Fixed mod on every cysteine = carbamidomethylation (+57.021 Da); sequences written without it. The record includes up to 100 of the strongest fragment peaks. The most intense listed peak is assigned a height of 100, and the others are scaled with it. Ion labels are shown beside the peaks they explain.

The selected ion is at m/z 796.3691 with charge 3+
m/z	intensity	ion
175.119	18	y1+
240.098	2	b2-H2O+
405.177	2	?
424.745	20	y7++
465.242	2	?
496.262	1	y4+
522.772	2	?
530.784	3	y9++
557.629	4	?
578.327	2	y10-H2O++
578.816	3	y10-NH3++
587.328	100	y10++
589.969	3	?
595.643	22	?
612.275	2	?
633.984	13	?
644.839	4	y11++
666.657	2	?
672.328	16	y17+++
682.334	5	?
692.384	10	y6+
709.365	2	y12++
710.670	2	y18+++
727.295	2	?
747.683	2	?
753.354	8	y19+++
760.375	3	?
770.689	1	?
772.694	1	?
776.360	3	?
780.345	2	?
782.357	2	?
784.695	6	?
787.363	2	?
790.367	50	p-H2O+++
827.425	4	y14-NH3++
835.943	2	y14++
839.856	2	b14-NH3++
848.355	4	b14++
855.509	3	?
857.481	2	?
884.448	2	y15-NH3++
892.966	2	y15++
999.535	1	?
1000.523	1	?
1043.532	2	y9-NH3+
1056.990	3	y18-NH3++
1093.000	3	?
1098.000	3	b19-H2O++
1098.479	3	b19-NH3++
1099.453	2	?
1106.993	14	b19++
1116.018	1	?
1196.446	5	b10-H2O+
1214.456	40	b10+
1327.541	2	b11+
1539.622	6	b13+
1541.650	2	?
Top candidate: EQDDDNPREDLPDRPVSPHR
Match probability: 0.99
Mods: none
Elemental formula: C97H151N33O38
Calculated monoisotopic mass: 2386.0898 Da
Protein match: Transcription elongation factor GreA (greA, A0ABX6EJR4)
Precursor neutral mass: 2386.085 Da
Order taken from the database: P7-R8, P12-D13, P15-V16, S17-H19

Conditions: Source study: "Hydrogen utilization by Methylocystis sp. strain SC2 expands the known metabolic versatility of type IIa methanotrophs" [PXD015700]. The material is from Methylocystis hydrogenophila. Digestion: trypsin. These spectra were measured on Q Exactive.